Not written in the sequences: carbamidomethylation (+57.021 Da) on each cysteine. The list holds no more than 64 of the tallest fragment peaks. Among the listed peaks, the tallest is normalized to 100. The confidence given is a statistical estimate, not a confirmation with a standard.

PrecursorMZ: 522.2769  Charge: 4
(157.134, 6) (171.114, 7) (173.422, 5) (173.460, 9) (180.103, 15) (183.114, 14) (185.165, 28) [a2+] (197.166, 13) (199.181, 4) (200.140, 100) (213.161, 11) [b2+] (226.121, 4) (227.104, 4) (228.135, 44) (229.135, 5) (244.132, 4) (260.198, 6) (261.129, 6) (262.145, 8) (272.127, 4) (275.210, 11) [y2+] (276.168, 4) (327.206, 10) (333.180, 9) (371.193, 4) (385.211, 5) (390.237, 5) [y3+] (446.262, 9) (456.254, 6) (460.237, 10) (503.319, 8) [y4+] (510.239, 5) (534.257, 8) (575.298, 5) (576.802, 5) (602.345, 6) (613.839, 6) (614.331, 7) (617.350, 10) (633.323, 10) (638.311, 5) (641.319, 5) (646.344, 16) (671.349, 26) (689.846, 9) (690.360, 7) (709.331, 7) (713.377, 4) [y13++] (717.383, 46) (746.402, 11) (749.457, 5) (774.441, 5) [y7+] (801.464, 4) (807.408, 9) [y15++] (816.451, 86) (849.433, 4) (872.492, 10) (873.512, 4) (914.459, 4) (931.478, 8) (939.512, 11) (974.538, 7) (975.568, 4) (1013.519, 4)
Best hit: VILM[Oxidation]STDQAHSLGDVLDKK
How sure: probable
Chemical formula: C89H152N24O31S | Bonds covered: 7 of 18 | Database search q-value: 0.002 | Taxon: Fusobacterium nucleatum | Precursor neutral mass: 2085.078 Da

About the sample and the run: The analysed material came from Fusobacterium nucleatum subsp. nucleatum ATCC 23726. Sample details: strain: ATCC 23726. Peptides were generated by digestion with trypsin. Fragmentation by HCD; spectra measured on Orbitrap Fusion.